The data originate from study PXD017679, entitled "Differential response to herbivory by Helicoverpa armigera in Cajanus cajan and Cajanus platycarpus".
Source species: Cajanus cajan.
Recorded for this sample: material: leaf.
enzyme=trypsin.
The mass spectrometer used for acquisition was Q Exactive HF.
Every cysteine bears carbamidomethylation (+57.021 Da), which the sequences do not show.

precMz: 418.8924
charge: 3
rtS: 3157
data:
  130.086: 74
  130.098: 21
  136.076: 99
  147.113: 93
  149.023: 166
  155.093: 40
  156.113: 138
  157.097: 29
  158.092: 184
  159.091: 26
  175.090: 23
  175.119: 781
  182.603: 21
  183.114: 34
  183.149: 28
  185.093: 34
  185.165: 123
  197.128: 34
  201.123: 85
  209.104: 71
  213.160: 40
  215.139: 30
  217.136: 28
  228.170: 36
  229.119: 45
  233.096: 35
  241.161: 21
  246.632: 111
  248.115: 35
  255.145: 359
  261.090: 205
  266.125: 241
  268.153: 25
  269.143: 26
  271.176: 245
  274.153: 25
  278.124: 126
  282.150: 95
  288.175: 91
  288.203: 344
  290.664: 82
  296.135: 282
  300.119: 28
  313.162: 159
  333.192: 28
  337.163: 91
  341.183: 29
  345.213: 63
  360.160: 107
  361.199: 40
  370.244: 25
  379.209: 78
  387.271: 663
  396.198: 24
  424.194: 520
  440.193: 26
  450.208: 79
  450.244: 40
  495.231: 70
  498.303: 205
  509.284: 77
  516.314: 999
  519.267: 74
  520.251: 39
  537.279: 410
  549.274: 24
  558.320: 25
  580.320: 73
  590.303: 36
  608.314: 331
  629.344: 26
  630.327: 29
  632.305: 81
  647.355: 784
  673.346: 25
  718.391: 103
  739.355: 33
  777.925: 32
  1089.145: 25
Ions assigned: y1 at 175.119 | y2 at 288.203 | y3 at 387.271 | y4 at 516.314 | y5 at 647.355 | y6 at 718.391 | b3 at 296.135 | b4 at 424.194 | b5 at 537.279 | b5(2+) at 269.143 | b6 at 608.314 | b7 at 739.355 | y1-NH3 at 158.092 | y2-NH3 at 271.176 | y3-NH3 at 370.244 | y4-H2O at 498.303 | y5-H2O at 629.344 | y5-NH3 at 630.327 | b3-H2O at 278.124 | b5-H2O at 519.267 | b5-NH3 at 520.251 | b6-H2O at 590.303 | a4 at 396.198 | a5 at 509.284 | a6 at 580.320 | internal VI-CO at 185.165 | internal EV-CO at 201.123 | internal AH at 209.104 | internal VI at 213.160 | internal EV at 229.119 | internal ME-CO at 233.096 | internal ME at 261.090 | internal HQ at 266.125 | internal AHQ at 337.163 | internal MEV at 360.160 | internal HQL at 379.209 | internal AHQL at 450.244
Ranked matches: {"SAHQLAMEVIR": "99%"}
Molecular formula: C53H91N17O16S | Theoretical neutral mass: 1253.6550 Da | Precursor error: +0.3 ppm | Intensity explained: 75% | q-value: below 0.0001 | From protein: Sulfite reductase [ferredoxin], chloroplastic (KK1_021645, A0A151TLW0) | Position in protein: 666-676 | Order taken from the database: S1-H3